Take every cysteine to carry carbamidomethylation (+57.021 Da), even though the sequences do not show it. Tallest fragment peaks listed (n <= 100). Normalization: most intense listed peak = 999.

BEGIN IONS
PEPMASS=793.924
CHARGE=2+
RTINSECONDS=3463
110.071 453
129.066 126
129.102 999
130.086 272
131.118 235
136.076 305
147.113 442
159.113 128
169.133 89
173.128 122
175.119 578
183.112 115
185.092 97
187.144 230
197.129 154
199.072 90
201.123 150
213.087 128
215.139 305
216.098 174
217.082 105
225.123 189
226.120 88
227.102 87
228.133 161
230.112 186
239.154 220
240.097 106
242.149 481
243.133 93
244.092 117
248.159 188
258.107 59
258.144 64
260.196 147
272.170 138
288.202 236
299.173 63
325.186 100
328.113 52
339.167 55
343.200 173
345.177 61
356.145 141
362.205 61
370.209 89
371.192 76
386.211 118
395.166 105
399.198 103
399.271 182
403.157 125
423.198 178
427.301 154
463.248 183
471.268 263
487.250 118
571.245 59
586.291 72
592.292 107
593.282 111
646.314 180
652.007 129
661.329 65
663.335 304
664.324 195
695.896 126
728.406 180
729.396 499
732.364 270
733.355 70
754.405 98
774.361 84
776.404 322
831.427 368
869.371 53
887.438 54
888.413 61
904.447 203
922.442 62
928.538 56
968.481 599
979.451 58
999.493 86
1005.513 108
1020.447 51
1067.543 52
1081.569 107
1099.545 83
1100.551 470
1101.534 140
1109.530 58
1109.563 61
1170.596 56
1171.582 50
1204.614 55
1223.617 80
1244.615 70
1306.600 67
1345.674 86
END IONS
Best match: IQTYIHVSNGEAVR
Confidence in the match: highly likely
Share of listed intensity explained: 25%
Order taken from the database: I1-Q2, S8-V13
Matched peaks: 175.119 y1; 732.364 y7; 831.427 y8; 968.481 y9; 1081.569 y10; 1244.615 y11; 1345.674 y12; 242.149 b2; 343.200 b3; 225.123 b2-NH3; 325.186 b3-H2O; 463.248 b8-NH3²⁺; 240.097 int. GEA-H2O; 258.107 int. GEA; 110.071 imm H; 136.076 imm Y

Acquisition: Species: Schistosoma mansoni. The sample: material: male posterior third (back end); time: adult, 45 days after mouse infection; sex: male. Peptides were produced with trypsin as the protease.